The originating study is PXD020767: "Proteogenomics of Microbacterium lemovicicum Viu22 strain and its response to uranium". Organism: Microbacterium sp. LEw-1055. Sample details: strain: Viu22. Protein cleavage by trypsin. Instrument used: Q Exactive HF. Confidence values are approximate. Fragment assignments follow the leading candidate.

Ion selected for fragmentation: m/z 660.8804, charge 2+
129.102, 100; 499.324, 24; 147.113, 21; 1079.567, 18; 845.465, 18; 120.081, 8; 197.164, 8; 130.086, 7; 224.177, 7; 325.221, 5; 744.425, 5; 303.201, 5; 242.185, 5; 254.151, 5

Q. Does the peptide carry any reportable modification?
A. No modification to report.

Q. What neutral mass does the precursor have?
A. Result 1319.746 Da; calc: (m/z − 1.00728) × 2.

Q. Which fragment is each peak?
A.
147.113,y1 +K
303.201,y3 +GV
499.324,y5 +PV
744.425,y8 +GST
845.465,y9 +T
1079.567,y11 +SF
242.185,b2 +KL
129.102,y1-H2O
130.086,y1-NH3
224.177,b2-H2O
254.151,int PVG
120.081,immonium F

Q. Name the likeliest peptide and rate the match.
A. KLSFTGSTPVGVK
Probability: 99%

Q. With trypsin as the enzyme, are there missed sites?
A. 1, C-terminal to K1.

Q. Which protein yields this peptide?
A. Succinate-semialdehyde dehydrogenase (NS220_13300, A0A147EV08, Microbacterium testaceum), residues 233 to 245 (shared; other genes: 3).

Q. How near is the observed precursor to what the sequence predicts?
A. The calculated m/z comes out at 660.8797, for an error of +1.0 ppm.

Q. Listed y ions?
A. y1, y3, y5, y8, y9 and y11.